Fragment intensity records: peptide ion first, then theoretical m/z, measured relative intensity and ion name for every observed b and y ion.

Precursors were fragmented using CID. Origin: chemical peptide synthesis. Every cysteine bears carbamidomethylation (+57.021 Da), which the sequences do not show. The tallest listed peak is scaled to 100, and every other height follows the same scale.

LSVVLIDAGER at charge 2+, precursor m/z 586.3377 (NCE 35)
175.1190 2 y1
201.1234 7 b2
274.1272 2 y5(2+)
300.1918 11 b3
304.1616 9 y2
361.1830 27 y3
387.2112 3 y7(2+)
399.2602 32 b4
432.2201 24 y4
436.7455 2 y8(2+)
486.2797 24 y9(2+)
512.3442 56 b5
529.7957 23 y10(2+)
547.2471 80 y5
625.4283 35 b6
660.3311 100 y6
740.4553 23 b7
773.4152 79 y7
811.4924 10 b8
868.5139 7 b9
872.4836 40 y8
971.5520 16 y9
997.5565 6 b10
1058.5841 3 y10

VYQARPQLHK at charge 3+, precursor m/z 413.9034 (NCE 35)
263.1390 15 b2
309.6715 3 b5(2+)
311.6872 1 y5(2+)
389.7378 2 y6(2+)
391.1976 4 b3
397.2558 3 y3
425.2563 18 y7(2+)
478.7693 1 b8(2+)
489.2856 100 y8(2+)
547.2987 18 b9(2+)
570.8173 26 y9(2+)
622.3671 1 y5

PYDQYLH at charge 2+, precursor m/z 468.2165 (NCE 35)
156.0768 35 y1
261.1234 23 b2
269.1608 7 y2
376.1503 32 b3
419.6901 3 y6(2+)
432.2242 12 y3
504.2089 9 b4
560.2827 13 y4
667.2722 9 b5
675.3097 100 y5
780.3563 26 b6
838.3730 34 y6

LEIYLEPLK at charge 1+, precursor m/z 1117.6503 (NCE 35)
356.2180 15 b3
357.2496 88 y3
486.2922 25 y4
519.2813 33 b4
599.3763 26 y5
632.3654 16 b5
761.4080 36 b6
762.4396 42 y6
858.4608 13 b7
875.5237 100 y7
971.5448 13 b8
1004.5663 4 y8

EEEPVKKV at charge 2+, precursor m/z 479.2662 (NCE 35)
246.1812 30 y2
259.0925 24 b2
285.7023 26 y5(2+)
350.2236 19 y6(2+)
356.6792 5 b6(2+)
374.2762 20 y3
388.1351 12 b3
414.7449 38 y7(2+)
420.7267 92 b7(2+)
473.3446 2 y4
570.3973 100 y5
584.2562 8 b5
699.4399 50 y6
712.3512 5 b6
840.4462 30 b7

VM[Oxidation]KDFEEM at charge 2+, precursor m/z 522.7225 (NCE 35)
150.0583 10 y1
247.1111 14 b2
279.1009 12 y2
375.2061 10 b3
383.6756 5 b6(2+)
399.6706 50 y6(2+)
408.1435 7 y3
448.1969 100 b7(2+)
473.1883 10 y7(2+)
490.2330 14 b4
555.2119 2 y4
637.3014 12 b5
670.2389 2 y5
766.3440 40 b6
798.3339 55 y6
895.3866 50 b7
945.3692 17 y7

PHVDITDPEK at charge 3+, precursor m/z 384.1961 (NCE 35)
147.1128 3 y1
187.1077 10 y3(2+)
225.1108 12 b4(2+)
235.1190 10 b2
244.6212 19 y4(2+)
276.1554 2 y2
281.6528 14 b5(2+)
295.1450 54 y5(2+)
332.1767 95 b6(2+)
334.1874 5 b3
351.6871 15 y6(2+)
373.2082 98 y3
389.6901 8 b7(2+)
449.2143 62 b4
458.7347 1 y8(2+)
488.2351 100 y4
502.7378 6 b9(2+)
562.2984 74 b5
589.2828 59 y5
663.3461 7 b6
702.3668 3 y6
778.3730 5 b7